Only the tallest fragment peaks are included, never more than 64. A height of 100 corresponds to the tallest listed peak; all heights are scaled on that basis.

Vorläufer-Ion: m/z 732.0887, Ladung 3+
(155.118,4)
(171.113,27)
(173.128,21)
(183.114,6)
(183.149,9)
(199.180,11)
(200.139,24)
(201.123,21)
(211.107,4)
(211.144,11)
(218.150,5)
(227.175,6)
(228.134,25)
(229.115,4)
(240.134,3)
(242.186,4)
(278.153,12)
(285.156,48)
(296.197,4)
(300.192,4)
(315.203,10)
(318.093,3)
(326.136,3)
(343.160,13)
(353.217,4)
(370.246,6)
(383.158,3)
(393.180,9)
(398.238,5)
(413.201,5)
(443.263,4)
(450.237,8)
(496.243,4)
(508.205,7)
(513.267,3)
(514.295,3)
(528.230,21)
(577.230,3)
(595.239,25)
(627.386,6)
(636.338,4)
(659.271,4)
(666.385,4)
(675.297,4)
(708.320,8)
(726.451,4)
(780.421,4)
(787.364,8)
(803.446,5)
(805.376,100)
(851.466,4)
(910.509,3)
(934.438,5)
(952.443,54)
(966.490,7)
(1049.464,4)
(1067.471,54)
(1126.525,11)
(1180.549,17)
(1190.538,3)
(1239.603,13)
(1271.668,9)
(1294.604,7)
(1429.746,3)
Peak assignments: 218.150 -> y2 | 666.385 -> y6 | 803.446 -> y7 | 1271.668 -> y11 | 636.338 -> y11²⁺ | 1429.746 -> y13 | 201.123 -> b2 | 200.139 -> y2-H2O | 183.114 -> b2-H2O | 296.197 -> b3-H2O | 173.128 -> a2
What it could be:
1. ISIKPLLSAPEELHFSTLAK (good, 90%)
Modifications: none
Chemical formula: C102H168N24O29
Mass error: +1.5 ppm
Share of listed intensity explained: 14%
Source protein: RNA polymerase sigma factor RpoS (rpoS, Q1LLI2)
Position in protein: 121-140
Protein's organism: Cupriavidus metallidurans
Neutral mass: 2193.244 Da
Order not shown by the fragments: I1-S2, I3-L7, S8-A9, P10-L13, F15-L18, A19-K20
Probably co-isolated: GLNLDFPLSDDMK (2+), giving 171.113 -> b2 | 278.153 -> y2 | 285.156 -> b3 | 393.180 -> y3 | 508.205 -> y4 | 513.267 -> b5 | 595.239 -> y5 | 805.376 -> y7 | 952.443 -> y8 | 1067.471 -> y9 | 1294.604 -> y11

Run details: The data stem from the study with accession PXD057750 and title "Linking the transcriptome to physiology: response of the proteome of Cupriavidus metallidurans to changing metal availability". organism=Cupriavidus metallidurans CH34. Sample conditions: medium: Tris-buffered mineral salt medium with sodium gluconate. Proteins were digested with trypsin. Data were collected with HCD fragmentation on Orbitrap Exploris 480.